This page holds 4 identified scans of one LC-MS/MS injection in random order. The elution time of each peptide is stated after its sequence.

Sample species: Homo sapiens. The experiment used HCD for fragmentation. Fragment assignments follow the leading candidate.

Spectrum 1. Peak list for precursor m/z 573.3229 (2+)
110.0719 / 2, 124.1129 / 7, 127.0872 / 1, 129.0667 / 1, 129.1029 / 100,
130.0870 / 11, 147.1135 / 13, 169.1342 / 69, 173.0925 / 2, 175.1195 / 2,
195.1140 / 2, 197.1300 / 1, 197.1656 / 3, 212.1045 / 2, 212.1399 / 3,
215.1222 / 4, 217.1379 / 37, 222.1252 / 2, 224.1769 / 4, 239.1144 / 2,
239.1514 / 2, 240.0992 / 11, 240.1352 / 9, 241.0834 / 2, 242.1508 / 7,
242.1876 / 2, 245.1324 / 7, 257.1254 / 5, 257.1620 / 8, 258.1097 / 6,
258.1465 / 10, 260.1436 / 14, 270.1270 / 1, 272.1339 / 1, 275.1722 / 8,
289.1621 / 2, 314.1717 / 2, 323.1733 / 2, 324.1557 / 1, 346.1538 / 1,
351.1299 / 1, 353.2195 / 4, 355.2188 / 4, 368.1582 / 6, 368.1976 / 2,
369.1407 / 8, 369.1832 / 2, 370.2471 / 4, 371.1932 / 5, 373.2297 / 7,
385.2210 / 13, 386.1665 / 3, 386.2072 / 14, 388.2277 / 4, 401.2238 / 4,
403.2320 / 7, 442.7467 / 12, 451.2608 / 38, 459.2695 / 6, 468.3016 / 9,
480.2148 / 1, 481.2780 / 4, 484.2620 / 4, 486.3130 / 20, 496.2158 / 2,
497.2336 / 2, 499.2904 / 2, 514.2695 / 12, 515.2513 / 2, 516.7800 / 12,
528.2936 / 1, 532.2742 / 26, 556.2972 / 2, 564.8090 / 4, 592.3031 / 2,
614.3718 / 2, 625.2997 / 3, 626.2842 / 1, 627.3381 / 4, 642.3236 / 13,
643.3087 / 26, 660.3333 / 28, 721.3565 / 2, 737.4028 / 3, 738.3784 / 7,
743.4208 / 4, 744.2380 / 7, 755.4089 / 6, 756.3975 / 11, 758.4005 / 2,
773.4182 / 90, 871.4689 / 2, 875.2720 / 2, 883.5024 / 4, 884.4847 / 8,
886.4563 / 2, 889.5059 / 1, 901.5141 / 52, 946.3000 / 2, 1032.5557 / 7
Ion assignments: y1+ +K at 147.1135 | y2+ +Q at 275.1722 | y3+ +Q at 403.2320 | y4+ +E at 532.2742 | y5+ +Q at 660.3333 | y6+ +L at 773.4182 | y7+ +K at 901.5141 | y7++ at 451.2608 | y8+ +M at 1032.5557 | y8++ at 516.7800 | b2+ +LM at 245.1324 | b3+ +K at 373.2297 | b4+ +L at 486.3130 | b5+ +Q at 614.3718 | b6+ +E at 743.4208 | b7+ +Q at 871.4689 | y1-H2O+ at 129.1029 | y1-NH3+ at 130.0870 | y2-H2O+ at 257.1620 | y2-NH3+ at 258.1465 | y3-H2O+ at 385.2210 | y3-NH3+ at 386.2072 | y4-H2O+ at 514.2695 | y4-NH3+ at 515.2513 | y5-H2O+ at 642.3236 | y5-NH3+ at 643.3087 | y6-H2O+ at 755.4089 | y6-NH3+ at 756.3975 | y7-H2O+ at 883.5024 | y7-NH3+ at 884.4847 | y7-NH3++ at 442.7467 | b3-H2O+ at 355.2188 | b4-H2O+ at 468.3016 | a2+ at 217.1379 | parent-NH3++ at 564.8090 | internal QE-H2O at 240.0992 | internal LQ at 242.1508 | internal KL at 242.1876 | internal QQ at 257.1254 | internal QE at 258.1097 | internal MK at 260.1436 | internal QEQ-H2O at 368.1582 | internal KLQ at 370.2471 | internal LQE at 371.1932 | internal QEQ at 386.1665 | internal KLQE at 499.2904
Possible sequences:
#1 LMKLQEQQK [almost certain]
Elution time: 28.0 minutes

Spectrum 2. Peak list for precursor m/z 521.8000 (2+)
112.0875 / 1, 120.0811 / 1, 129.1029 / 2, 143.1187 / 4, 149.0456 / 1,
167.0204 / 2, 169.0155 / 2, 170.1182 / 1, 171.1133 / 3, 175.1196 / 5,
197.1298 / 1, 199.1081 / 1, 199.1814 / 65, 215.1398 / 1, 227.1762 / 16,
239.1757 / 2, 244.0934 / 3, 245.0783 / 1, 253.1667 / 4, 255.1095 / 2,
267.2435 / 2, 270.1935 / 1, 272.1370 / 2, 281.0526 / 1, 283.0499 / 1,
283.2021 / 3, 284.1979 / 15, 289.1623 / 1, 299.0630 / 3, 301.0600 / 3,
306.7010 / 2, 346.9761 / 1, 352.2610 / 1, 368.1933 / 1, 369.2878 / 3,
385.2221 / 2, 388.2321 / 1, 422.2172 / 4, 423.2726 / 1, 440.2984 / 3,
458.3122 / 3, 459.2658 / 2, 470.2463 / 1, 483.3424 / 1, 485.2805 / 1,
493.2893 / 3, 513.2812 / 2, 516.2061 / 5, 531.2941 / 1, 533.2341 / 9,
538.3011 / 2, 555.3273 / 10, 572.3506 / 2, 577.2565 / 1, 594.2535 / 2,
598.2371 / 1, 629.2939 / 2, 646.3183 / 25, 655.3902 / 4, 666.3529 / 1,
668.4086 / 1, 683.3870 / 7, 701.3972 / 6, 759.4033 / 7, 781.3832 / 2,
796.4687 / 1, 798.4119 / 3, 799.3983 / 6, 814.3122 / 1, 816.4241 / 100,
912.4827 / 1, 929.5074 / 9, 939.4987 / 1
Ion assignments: y4+ at 533.2341 | y5+ +L at 646.3183 | y6+ +L at 759.4033 | y7+ +G at 816.4241 | y8+ +L at 929.5074 | b2+ +LL at 227.1762 | b3+ +G at 284.1979 | y2-H2O+ at 244.0934 | y2-NH3+ at 245.0783 | y4-NH3+ at 516.2061 | y5-NH3+ at 629.2939 | y7-H2O+ at 798.4119 | y7-NH3+ at 799.3983 | y8-NH3+ at 912.4827 | a2+ at 199.1814 | internal LG-CO at 143.1187 | internal LG at 171.1133 | internal LR at 270.1935 | internal RD at 272.1370 | internal LRD at 385.2221 | internal GLLR at 440.2984 | internal LRDQ at 513.2812 | imm R-NH3 at 112.0875
Possible sequences:
#1 LLGLLRDQD [almost certain]
Elution time: 41.4 minutes

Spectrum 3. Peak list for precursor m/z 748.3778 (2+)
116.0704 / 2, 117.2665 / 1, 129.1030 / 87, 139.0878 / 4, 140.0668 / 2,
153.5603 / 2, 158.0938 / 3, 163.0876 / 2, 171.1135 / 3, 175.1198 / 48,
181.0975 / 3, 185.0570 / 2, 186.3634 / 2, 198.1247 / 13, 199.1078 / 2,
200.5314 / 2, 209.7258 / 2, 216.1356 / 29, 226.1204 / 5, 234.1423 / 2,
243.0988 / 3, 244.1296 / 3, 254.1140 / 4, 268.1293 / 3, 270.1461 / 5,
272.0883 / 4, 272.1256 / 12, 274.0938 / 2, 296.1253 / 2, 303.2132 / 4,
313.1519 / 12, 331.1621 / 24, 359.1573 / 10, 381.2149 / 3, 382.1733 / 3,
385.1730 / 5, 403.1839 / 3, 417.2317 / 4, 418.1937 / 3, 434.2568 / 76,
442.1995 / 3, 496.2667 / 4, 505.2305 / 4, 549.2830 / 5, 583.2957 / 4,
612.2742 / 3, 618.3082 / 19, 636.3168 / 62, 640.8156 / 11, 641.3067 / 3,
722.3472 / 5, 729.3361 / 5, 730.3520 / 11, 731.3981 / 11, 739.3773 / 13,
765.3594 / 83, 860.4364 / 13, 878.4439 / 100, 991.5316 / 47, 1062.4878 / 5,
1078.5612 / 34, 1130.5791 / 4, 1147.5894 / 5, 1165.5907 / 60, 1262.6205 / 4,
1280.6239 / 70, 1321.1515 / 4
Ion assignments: y1+ +R at 175.1198 | y2+ +K at 303.2132 | y3+ +M at 434.2568 | y4+ +D at 549.2830 | y5+ +S at 636.3168 | y6+ +E at 765.3594 | y7+ +L at 878.4439 | y8+ +L at 991.5316 | y8++ at 496.2667 | y9+ +S at 1078.5612 | y10+ +S at 1165.5907 | y10++ at 583.2957 | y11+ +D at 1280.6239 | y11++ at 640.8156 | b2+ +SK at 216.1356 | b3+ +D at 331.1621 | b4+ +S at 418.1937 | b5+ +S at 505.2305 | b6+ +L at 618.3082 | b7+ +L at 731.3981 | b8+ +E at 860.4364 | b10+ +SD at 1062.4878 | y1-NH3+ at 158.0938 | y3-NH3+ at 417.2317 | y10-H2O+ at 1147.5894 | y11-H2O+ at 1262.6205 | b2-H2O+ at 198.1247 | b2-NH3+ at 199.1078 | b3-H2O+ at 313.1519 | parent-H2O++ at 739.3773 | internal KD at 244.1296 | internal DSSL at 403.1839
Possible sequences:
#1 SKDSSLLESDMKR [almost certain]
Elution time: 28.2 minutes

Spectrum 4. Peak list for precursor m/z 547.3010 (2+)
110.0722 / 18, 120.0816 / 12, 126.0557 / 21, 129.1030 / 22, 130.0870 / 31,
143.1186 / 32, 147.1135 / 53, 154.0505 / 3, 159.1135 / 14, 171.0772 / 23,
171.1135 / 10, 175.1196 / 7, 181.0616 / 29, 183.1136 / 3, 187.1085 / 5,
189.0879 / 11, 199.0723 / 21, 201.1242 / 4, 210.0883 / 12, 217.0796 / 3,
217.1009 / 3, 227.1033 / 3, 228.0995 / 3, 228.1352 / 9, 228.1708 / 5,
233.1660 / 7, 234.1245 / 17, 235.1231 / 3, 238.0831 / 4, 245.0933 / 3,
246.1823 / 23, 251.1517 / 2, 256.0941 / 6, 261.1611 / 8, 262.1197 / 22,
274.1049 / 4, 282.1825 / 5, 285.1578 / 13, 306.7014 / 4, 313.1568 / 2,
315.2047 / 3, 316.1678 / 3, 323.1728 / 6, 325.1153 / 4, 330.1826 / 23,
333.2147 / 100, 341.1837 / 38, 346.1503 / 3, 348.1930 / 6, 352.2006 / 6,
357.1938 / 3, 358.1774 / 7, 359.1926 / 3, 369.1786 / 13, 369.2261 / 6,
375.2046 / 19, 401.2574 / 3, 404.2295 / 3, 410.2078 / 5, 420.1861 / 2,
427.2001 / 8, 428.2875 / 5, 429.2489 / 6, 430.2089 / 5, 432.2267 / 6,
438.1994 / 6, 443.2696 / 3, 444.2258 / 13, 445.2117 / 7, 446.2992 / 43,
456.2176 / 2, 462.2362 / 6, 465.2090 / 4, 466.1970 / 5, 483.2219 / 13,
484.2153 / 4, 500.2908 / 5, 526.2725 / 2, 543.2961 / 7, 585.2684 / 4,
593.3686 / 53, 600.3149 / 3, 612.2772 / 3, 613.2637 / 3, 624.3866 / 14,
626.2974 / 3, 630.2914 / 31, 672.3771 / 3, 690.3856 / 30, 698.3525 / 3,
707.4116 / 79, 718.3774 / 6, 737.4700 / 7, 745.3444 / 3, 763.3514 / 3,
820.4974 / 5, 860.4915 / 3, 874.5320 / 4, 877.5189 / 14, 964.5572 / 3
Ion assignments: y1+ +K at 147.1135 | y2+ +V at 246.1823 | y3+ +S at 333.2147 | y4+ +I at 446.2992 | y5+ +F at 593.3686 | y6+ +N at 707.4116 | y7+ +L at 820.4974 | y8+ +G at 877.5189 | y9+ +S at 964.5572 | b3+ +ESG at 274.1049 | y1-H2O+ at 129.1030 | y1-NH3+ at 130.0870 | y2-H2O+ at 228.1708 | y3-H2O+ at 315.2047 | y4-H2O+ at 428.2875 | y6-NH3+ at 690.3856 | y8-NH3+ at 860.4915 | b2-H2O+ at 199.0723 | b3-H2O+ at 256.0941 | b4-H2O+ at 369.1786 | b5-H2O+ at 483.2219 | b6-H2O+ at 630.2914 | a2+ at 189.0879 | internal GL-CO at 143.1186 | internal SV-CO at 159.1135 | internal GL at 171.1135 | internal IS-H2O at 183.1136 | internal SV at 187.1085 | internal IS at 201.1242 | internal LN at 228.1352 | internal FI-CO at 233.1660 | internal NF-CO at 234.1245 | internal FI at 261.1611 | internal NF at 262.1197 | internal GLN at 285.1578 | internal FIS-H2O at 330.1826 | internal FIS at 348.1930 | internal LNF at 375.2046 | internal GLNF at 432.2267 | internal NFIS at 462.2362 | imm F at 120.0816
Possible sequences:
#1 ESGLNFISVK [almost certain]
Elution time: 42.7 minutes